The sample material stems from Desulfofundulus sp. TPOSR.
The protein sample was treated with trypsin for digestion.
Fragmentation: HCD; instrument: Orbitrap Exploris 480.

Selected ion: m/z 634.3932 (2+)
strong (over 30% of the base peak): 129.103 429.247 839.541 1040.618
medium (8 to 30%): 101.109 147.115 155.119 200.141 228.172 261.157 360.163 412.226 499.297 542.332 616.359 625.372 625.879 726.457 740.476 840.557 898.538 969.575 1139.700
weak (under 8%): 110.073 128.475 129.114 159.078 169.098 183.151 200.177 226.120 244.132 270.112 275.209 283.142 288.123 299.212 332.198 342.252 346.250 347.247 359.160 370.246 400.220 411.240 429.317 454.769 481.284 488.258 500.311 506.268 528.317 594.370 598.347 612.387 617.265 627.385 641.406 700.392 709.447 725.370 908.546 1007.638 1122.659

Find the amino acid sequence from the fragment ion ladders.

The precursor has m/z 634.3932 and charge 2+, which gives a neutral mass of 1266.772 Da.

y series | from C-terminus | start H2O + H+ (19.018):
y1 147.115: +128.097 = K
y2 261.157: +114.042 = N
y3 332.198: +71.041 = A
y4 429.247: +97.049 = P
y5 542.332: +113.085 = L/I
y6 641.406: +99.074 = V
y7 740.476: +99.070 = V
y9 898.538: +158.062 = a mass that would fit A + S, or G + T
y10 969.575: +71.037 = A
y11 1040.618: +71.043 = A
y12 1139.700: +99.082 = V
Going from the last y ion to the whole peptide (MH+): 128.08 = K

Series: b; read from: N-terminus; start: a proton (1.007):
b2 228.172: +227.165 = a mass that would fit K + V
b3 299.212: +71.040 = A
b4 370.246: +71.034 = A
b6 528.317: +158.071 = a mass that would fit A + S, or G + T
b7 627.385: +99.068 = V
b8 726.457: +99.072 = V
b9 839.541: +113.084 = L/I
b11 1007.638: +168.097 = a mass that would fit A + P
Mass difference, last b ion to MH+ minus H2O: 242.13 = a mass that would fit E + L/I, or K + N

These singly charged ions give only part of the sequence: KVAA[158.071 Da]VVLPANK. L = Leu or Ile.

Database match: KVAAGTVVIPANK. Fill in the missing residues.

Gap 158.071 -> GT (158.069)
Total: 1266.766 Da calculated, 1266.772 Da from the precursor.

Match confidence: firm
Annotated peaks: 147.115 (y(1)), 261.157 (y(2)), 332.198 (y(3)), 429.247 (y(4)), 542.332 (y(5)), 641.406 (y(6)), 740.476 (y(7)), 898.538 (y(9)), 969.575 (y(10)), 1040.618 (y(11)), 1139.700 (y(12)), 228.172 (b(2)), 299.212 (b(3)), 370.246 (b(4)), 528.317 (b(6)), 627.385 (b(7)), 726.457 (b(8)), 839.541 (b(9)), 1007.638 (b(11)), 129.103 (y(1)-H2O), 244.132 (y(2)-NH3), 411.240 (y(4)-H2O), 412.226 (y(4)-NH3), 1122.659 (y(12)-NH3), 101.109 (a(1)), 200.177 (a(2)), 342.252 (a(4)), 625.879 (prec-NH3^2), 159.078 (int GT), 169.098 (int PA), 283.142 (int PAN)